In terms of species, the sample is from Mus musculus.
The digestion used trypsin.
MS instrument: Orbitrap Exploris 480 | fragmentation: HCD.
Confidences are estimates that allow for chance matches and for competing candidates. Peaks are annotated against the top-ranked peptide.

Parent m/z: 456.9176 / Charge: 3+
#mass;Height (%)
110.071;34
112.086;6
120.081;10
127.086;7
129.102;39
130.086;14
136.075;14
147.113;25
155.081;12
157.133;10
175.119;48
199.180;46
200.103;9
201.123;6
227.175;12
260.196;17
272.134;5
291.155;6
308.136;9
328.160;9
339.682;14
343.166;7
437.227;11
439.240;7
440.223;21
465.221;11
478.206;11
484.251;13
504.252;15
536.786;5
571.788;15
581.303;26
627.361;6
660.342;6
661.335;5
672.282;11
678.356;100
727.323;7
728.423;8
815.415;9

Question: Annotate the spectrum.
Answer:
175.12,y1 +R
484.25,y4 +PPD
581.30,y5 +P
291.16,y5(2+)
678.36,y6 +P
339.68,y6(2+)
815.42,y7 +H
571.79,y10(2+) +AQQ
227.18,b2 +LL
272.13,y2-H2O
660.34,y6-H2O
661.34,y6-NH3
199.18,a2
200.10,int(AQ)
328.16,int(AQQ)
465.22,int(AQQH)
110.07,immonium H
112.09,immonium R-NH3

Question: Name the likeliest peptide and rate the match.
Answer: {"LLAQQHPPPPDR": "firm"}